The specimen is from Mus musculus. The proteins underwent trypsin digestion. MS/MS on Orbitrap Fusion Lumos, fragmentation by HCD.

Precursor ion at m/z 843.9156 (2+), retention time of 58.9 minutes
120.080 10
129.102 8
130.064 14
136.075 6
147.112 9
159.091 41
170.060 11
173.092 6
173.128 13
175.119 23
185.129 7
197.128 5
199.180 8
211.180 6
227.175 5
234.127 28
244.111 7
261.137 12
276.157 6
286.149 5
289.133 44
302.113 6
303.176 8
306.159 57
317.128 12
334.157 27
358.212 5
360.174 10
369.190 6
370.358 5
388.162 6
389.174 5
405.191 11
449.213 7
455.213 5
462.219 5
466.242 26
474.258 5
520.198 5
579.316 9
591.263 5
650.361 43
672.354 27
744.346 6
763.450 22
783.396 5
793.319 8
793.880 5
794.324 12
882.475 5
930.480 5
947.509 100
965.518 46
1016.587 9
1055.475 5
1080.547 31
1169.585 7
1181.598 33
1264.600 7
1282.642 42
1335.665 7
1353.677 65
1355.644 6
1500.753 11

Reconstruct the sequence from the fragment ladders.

With a charge of 2+, the precursor at m/z 843.9156 amounts to 1685.817 Da as a neutral molecule.

Start at 19.018 (water plus a proton) and follow the y series from the C-terminus:
y1 175.119: +156.101 = R
y2 303.176: +128.057 = Q
y3 466.242: +163.066 = Y
y4 579.316: +113.074 = L/I
y5 650.361: +71.045 = A
y6 763.450: +113.089 = L/I
y? 965.518: +202.068 = a gap that fits A + M, or C + V, or D + S (order open)
y? 1080.547: +115.029 = D
y? 1181.598: +101.051 = T
y? 1282.642: +101.044 = T
y? 1353.677: +71.035 = A
y? 1500.753: +147.076 = F
From the last y ion to the intact peptide (MH+): 186.07 = W

b series read N-terminus first; origin at a proton (1.007):
b2 334.157: +333.150 = a gap that fits F + W (order open)
b3 405.191: +71.034 = A

Together the steps give WFATTD{202.068}LALYQR, with each open stretch written as its mass. I and L are not distinguished.

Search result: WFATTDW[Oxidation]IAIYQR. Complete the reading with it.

- W[Oxidation]: calculated 202.074, observed 202.068
The whole peptide comes to 1685.820 Da, against 1685.817 measured.

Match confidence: probable, 90%
Fragment matches:
immonium F: 120.080
immonium Y: 136.075
immonium W: 159.091
int(AT): 173.092
y1: 175.119
int(IA): 185.129
y2-NH3: 286.149
y2: 303.176
a2: 306.159
b2: 334.157
b3: 405.191
y3-NH3: 449.213
y3: 466.242
y4: 579.316
y5: 650.361
y6: 763.450
y7: 965.518
y8: 1080.547
y9: 1181.598
y10: 1282.642
y11-H2O: 1335.665
y11: 1353.677
y12: 1500.753